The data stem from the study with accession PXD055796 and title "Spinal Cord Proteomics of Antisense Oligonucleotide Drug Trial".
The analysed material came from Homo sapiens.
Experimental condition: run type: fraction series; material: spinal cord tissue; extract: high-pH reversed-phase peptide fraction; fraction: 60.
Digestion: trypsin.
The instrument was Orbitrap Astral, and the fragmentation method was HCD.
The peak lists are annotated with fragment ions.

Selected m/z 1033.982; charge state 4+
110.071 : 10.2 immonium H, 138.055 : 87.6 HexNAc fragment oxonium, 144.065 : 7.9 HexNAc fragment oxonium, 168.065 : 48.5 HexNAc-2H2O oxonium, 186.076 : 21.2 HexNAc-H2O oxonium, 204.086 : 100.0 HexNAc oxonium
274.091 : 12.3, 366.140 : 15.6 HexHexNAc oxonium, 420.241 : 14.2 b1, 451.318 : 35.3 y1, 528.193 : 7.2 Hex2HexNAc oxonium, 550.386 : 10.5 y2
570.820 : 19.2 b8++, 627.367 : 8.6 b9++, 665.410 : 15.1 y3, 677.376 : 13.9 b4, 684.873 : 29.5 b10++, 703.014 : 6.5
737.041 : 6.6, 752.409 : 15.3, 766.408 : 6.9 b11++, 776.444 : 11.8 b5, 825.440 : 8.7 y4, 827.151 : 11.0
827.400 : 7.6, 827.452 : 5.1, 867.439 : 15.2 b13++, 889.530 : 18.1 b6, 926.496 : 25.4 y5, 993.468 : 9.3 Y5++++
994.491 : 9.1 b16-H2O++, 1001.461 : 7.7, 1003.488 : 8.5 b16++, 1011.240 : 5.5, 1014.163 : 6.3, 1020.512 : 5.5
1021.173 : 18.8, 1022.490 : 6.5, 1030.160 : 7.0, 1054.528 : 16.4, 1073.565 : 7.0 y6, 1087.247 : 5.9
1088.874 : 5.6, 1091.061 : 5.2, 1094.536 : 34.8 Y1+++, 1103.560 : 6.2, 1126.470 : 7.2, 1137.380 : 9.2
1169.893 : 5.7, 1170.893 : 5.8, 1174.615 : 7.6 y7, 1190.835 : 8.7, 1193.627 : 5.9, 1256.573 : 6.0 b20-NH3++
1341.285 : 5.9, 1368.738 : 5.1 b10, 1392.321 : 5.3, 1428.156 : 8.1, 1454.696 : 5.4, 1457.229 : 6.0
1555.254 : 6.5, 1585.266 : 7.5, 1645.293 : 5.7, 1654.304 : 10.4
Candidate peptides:
  (+304.21)-DGSIVIHNLDYSDNGTFTC(+57.02)DVK(+304.21) with an N-glycan of about 1054 Da, composition not settled, probable
Observed mass: 4131.899 Da